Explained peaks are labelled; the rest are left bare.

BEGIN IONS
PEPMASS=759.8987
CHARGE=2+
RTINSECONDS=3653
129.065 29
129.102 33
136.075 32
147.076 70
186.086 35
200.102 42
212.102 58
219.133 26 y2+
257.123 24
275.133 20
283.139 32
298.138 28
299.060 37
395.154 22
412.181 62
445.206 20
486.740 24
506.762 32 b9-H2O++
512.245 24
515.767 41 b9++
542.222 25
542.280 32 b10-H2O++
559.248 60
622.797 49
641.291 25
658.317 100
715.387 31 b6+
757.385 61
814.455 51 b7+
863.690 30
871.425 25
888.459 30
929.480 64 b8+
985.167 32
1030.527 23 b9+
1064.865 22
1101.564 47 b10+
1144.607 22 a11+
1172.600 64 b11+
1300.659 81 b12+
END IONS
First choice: LRSWTAVDTAAQIS, 99%
Elemental formula: C66H107N19O22 | Mass error: -0.6 ppm | Share of listed intensity explained: 33% | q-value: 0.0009 | Order not shown by the fragments: L1-A6, I13-S14
Probably co-isolated: NPAEFVVNTSNAGAGA, charge 2, m/z 759.86; its peaks: y2+ 147.08; b2+ 212.10; y4+ 275.13; b3+ 283.14; b4+ 412.18; b5+ 559.25; b6+ 658.32; b7+ 757.39; b8+ 871.43

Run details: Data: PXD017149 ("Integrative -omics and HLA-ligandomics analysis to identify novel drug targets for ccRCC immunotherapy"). Sample organism: Homo sapiens. Prep note: protease digestion skipped. Instrument: LTQ Orbitrap, HCD.